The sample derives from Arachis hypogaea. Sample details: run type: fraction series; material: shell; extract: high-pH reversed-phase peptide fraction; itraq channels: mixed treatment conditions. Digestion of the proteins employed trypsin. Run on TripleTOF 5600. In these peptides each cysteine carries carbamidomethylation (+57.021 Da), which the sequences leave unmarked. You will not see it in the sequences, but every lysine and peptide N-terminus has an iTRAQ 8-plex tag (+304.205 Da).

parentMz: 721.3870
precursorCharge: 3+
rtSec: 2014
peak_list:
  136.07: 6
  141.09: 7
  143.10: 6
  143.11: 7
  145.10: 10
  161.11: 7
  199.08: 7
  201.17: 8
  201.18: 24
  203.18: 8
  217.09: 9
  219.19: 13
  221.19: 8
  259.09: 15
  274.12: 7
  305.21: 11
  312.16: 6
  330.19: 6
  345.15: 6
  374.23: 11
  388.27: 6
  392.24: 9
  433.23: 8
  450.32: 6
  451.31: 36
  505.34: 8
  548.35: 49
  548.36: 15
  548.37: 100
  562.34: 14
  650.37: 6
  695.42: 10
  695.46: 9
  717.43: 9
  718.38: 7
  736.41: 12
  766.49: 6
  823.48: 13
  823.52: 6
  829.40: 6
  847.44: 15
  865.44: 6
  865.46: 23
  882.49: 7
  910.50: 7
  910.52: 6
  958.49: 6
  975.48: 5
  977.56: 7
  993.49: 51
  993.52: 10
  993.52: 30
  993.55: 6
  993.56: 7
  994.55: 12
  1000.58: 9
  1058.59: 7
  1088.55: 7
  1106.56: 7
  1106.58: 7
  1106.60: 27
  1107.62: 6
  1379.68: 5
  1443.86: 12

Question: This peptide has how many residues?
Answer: Number of residues: 15.

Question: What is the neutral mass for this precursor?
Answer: In daltons, 2161.139, from (m/z − 1.00728) × 3.

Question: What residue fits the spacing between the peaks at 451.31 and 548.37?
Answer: The step is 97.06; proline (P) has residue mass 97.05 and matches it.

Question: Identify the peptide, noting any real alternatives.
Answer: SLGSSQQIFSGAFPK
ID confidence: very high
Alternatives: none found

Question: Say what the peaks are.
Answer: 451.31 -> y1 +K, 548.37 -> y2 +P, 766.49 -> y4 +AF, 910.52 -> y6 +SG, 392.24 -> b1 +S, 505.34 -> b2 +L, 736.41 -> b5 +GSS, 847.44 -> b6-NH3, 305.21 -> whole tag

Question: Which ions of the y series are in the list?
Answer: y1, y2, y4 and y6.

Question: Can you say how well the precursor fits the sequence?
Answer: Theory gives m/z 721.4070; the error is then -27.8 ppm.

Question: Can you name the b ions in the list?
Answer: b1, b2 and b5.